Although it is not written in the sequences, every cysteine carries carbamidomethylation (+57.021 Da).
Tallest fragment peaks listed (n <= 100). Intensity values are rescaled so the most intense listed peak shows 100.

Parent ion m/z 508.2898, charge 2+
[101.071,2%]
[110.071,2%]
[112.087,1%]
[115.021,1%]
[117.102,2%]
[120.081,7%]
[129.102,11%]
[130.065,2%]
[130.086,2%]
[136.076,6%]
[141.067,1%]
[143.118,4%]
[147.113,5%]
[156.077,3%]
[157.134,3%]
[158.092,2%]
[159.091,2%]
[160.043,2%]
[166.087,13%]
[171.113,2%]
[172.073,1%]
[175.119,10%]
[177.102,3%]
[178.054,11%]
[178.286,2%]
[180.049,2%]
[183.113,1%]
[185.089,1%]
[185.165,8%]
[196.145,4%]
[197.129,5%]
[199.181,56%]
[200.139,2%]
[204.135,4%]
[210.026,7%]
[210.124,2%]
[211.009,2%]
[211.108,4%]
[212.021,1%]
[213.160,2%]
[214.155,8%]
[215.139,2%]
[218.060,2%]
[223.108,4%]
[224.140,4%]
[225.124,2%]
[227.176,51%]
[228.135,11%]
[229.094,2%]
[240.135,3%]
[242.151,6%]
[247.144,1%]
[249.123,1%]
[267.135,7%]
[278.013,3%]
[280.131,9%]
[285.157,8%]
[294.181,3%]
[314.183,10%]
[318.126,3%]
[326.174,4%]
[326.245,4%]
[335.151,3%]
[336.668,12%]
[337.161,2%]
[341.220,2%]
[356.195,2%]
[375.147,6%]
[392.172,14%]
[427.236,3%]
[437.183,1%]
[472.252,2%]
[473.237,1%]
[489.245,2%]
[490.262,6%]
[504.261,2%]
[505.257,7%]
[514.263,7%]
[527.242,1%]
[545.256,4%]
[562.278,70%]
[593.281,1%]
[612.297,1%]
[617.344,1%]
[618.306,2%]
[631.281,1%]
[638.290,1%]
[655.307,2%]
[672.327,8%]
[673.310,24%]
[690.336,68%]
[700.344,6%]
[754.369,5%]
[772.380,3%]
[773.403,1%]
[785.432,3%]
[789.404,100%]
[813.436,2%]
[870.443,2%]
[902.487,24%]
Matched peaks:
101.071: Q immonium
112.087: R-NH3 immonium
143.118: int. GL-CO
158.092: y1-NH3
171.113: int. GL
175.119: y1
185.165: int. LV-CO
199.181: a2
200.139: int. VQ-CO
213.160: int. LV
218.060: int. GC
227.176: b2
228.135: int. VQ
285.157: int. VQG
318.126: y2-NH3
326.245: b3
335.151: y2
337.161: y6-NH3++
341.220: int. LVQ
356.195: int. QGLG
375.147: y3-NH3
392.172: y3
505.257: y4
545.256: y5-NH3
562.278: y5
673.310: y6-NH3
690.336: y6
772.380: y7-NH3
789.404: y7
902.487: y8
What it could be:
#1 ILVQGLGCR, 99%
Mods: only the fixed ones
Precursor error: +0.6 ppm
Explained intensity: 66%
Bonds covered: 8 of 8
Protein match: Nucleolar protein 6 (Nol6, Q8R5K4)
Neutral mass: 1014.565 Da
Specificity: one end was not made by the enzyme

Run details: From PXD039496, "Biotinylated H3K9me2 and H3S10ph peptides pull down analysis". The sample derives from Mus musculus. Mouse spermatogonial stem cells were differentiated in vitro for 48 h by co-culture with testicular somatic cells, and lysates were used for pull-down with biotinylated histone H3 peptides. Unmodified H3, H3K9me2 and H3S10ph peptide baits (three replicates each) were compared to identify modification-specific binding proteins. Conditions of this sample: strain: EGFP-SSC cell line; material: spermatogonial stem cell lysate; treatment: H3K9me2 peptide bait; time: 48 h differentiation co-culture; extract: biotin-streptavidin peptide pull-down, on-bead digest. Proteins were proteolysed with trypsin. Instrument for these spectra: Orbitrap Fusion Lumos. These are deconvoluted peaks, so an ion of higher charge, the precursor included, can appear at its 1+ m/z.